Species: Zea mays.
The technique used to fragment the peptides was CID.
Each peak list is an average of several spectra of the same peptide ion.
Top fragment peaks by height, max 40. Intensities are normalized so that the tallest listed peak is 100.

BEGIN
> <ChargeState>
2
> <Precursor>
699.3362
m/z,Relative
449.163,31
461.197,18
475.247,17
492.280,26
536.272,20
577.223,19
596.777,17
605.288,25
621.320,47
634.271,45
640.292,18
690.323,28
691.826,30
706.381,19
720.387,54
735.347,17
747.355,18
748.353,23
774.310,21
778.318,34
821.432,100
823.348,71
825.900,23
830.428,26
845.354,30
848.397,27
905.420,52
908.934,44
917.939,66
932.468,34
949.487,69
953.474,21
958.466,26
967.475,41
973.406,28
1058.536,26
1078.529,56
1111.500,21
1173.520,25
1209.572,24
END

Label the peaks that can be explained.
- y4+, 492.280
- y5+, 621.320
- y6+, 720.387
- y7+, 821.432
- y8+, 949.487
- y8++, 475.247
- y9+, 1078.529
- y10+, 1209.572
- y10++, 605.288
- b4+, 449.163
- b5+, 577.223
- y8-NH3+, 932.468
- y10-NH3++, 596.777
- y11-NH3++, 640.292
- p-H2O++, 690.323
- int(TVEM), 461.197

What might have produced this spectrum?
1. TSMEQTVEMITK (0.99)

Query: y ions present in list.
y4, y5, y6, y7, y8, y9 and y10.